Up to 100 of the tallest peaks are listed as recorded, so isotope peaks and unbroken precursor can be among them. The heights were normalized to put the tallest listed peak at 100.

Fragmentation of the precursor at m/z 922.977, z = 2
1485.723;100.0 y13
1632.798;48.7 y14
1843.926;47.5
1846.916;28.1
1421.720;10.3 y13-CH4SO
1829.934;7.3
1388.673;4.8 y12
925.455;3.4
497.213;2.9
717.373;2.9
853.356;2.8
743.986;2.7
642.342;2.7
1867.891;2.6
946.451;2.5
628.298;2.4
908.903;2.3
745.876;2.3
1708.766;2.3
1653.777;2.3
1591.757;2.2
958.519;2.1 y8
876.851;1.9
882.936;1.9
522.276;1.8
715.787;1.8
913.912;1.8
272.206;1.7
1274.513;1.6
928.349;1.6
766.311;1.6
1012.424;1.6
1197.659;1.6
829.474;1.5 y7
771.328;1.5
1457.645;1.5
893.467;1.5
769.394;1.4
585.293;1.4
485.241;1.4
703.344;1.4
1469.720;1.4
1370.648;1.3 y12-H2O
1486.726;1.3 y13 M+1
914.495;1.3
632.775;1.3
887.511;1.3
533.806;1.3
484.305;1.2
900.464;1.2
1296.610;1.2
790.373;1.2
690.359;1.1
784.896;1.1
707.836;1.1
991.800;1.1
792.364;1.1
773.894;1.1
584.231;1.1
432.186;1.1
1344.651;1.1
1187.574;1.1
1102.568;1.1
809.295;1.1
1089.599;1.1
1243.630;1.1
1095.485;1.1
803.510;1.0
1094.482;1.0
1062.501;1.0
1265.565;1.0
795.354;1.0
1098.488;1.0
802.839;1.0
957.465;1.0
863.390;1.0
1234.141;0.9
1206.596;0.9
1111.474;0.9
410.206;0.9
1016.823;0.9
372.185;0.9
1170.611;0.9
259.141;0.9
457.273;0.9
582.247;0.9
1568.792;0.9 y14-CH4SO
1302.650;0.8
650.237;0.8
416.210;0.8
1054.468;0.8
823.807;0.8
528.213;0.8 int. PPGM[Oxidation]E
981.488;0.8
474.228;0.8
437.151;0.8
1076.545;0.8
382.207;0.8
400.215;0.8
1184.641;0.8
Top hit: LVFPPGM[Oxidation]EELQAQLEK [highly likely, 90%]
Formula: C83H133N19O26S
Matched intensity: 46%
Backbone bonds with an ion: 5 of 15
Taxon: Homo sapiens
Precursor neutral mass: 1843.939 Da
Order not shown by the fragments: L1-V2, P5-E8, L10-K16

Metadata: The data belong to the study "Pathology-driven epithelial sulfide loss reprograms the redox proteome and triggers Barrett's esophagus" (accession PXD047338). The origin of the sample is Homo sapiens. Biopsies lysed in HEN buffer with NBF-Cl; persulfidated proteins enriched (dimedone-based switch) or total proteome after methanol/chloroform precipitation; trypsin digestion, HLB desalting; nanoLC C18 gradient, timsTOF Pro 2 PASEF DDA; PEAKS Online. The sample: material: esophageal biopsy. Proteolysis was carried out with trypsin. Data acquired on timsTOF Pro 2.